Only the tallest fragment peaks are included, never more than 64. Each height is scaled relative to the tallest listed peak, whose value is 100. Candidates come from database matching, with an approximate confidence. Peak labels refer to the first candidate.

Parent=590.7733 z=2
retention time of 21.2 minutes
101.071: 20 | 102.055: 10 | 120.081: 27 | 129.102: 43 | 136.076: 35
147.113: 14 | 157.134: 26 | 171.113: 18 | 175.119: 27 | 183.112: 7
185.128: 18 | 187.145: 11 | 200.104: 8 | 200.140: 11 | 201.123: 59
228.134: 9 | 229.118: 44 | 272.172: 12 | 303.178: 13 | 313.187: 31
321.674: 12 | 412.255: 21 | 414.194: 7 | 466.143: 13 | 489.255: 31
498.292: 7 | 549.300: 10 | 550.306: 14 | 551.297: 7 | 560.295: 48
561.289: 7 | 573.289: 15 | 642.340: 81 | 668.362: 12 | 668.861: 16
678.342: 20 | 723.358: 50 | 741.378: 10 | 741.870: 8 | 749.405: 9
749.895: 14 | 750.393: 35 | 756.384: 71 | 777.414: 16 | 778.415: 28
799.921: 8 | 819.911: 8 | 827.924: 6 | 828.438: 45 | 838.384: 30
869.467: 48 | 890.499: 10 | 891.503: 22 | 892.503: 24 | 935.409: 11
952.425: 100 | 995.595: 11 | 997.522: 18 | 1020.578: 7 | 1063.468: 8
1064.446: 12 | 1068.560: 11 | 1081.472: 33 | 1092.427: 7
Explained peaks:
mz,ion
101.071,imm(Q)
102.055,imm(E)
136.076,imm(Y)
175.119,y(1)
201.123,a(2)
229.118,b(2)
303.178,y(2)
489.255,y(3)
560.295,y(4)
723.358,y(5)
838.384,y(6)
935.409,y(7)-NH3
952.425,y(7)
1063.468,y(8)-H2O
1064.446,y(8)-NH3
1081.472,y(8)
Assignment: VENDYAWQR
Posterior probability: 0.99
Modified residues: none
Chemical formula: C52H73N15O17
Calculated monoisotopic mass: 1179.5309 Da
Mass error: +1.0 ppm
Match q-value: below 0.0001
Observed mass: 1179.532 Da
Order taken from the database: none
Further peaks fit a co-eluting peptide: IGVYSNNKLVETTTAR/3 at m/z 589.32, with b(2) 171.113, y(5) 549.300, y(6) 678.342, y(7) 777.414, y(8) 890.499

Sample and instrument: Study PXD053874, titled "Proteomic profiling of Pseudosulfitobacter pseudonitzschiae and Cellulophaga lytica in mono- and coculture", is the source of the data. The study's record names Cellulophaga lytica and Pseudosulfitobacter pseudonitzschiae. The sample: material: cells from agar colonies; medium: RMAR agar (1.2% agar). The digestion used trypsin. Data were collected with HCD fragmentation on Orbitrap Exploris 480.